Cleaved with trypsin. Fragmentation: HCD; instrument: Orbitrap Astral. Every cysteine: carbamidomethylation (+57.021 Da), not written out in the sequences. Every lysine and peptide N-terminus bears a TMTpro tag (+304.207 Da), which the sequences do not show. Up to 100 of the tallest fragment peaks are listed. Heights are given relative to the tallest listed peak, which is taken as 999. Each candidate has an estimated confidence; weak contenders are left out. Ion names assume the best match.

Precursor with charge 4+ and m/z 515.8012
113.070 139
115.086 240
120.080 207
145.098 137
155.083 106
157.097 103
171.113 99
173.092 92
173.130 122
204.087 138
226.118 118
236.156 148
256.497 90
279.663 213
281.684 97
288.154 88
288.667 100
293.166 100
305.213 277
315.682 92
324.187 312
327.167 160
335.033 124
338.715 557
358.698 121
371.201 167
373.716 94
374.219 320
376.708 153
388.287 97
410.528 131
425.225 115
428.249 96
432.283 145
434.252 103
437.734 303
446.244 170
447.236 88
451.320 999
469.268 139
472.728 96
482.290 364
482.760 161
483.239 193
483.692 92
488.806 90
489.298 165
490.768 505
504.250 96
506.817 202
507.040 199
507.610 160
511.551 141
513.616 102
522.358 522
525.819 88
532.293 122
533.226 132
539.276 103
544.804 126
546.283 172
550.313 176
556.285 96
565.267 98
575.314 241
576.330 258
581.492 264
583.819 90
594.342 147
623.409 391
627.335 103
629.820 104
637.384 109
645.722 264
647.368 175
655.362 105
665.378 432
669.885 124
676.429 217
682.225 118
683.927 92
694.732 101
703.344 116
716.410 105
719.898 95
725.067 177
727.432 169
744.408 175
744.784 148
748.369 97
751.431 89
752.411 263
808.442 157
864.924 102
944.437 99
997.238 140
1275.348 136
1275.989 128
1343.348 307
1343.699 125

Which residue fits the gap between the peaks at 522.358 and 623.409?
It works out to 101.051, which fits threonine (T) (residue mass 101.048).

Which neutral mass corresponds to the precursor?
Applying (m/z − 1.00728) × 4 yields 2059.176 Da.

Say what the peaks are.
451.320 is y1, 338.715 is y4-H2O²⁺, 522.358 is y2, 490.768 is b7²⁺, 665.378 is b4, 623.409 is y3, 482.290 is y7-H2O²⁺, 305.213 is whole tag, 752.411 is b5, 576.330 is b3-H2O, 575.314 is b9-NH3²⁺, 676.429 is y4-H2O, 647.368 is b4-H2O, 446.244 is b6-H2O²⁺, 489.298 is b2-H2O, 594.342 is b3, 511.551 is prec-NH3⁴⁺, 637.384 is a4, 627.335 is b10²⁺, 583.819 is b9²⁺, 288.154 is internal SSL

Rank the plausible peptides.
{"TTSASR[+0.9840]AVSSLATAK": "90%"}

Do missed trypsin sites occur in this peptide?
The peptide contains none.

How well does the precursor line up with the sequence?
The error is -0.6 ppm relative to the theoretical m/z of 515.8015.